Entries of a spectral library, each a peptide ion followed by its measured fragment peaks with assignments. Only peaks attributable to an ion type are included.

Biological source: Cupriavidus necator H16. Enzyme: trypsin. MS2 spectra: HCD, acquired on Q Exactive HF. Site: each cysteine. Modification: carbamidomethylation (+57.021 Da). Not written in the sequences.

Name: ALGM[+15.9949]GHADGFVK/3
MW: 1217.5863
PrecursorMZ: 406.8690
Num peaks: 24
86.097 100 imm. L/I
110.072 16 imm. H
120.081 9 imm. F
129.102 19 y1-18
130.086 18 y1-17
147.113 28 y1
157.134 74 a2
185.128 12 b2
205.065 5 GM[+15.9949] internal
246.182 8 y2
381.154 2 GHAD internal
387.202 7 y7^2
415.712 9 y8^2
450.272 6 y4
457.231 2 y9-64^2
485.741 34 y10-64^2
489.229 5 y9^2
517.740 35 y10^2
542.284 7 y11-64^2
574.282 3 y11^2
574.784 3 y11^2 iso1
636.335 13 y6
773.395 3 y7
830.415 10 y8
Confidence: near certain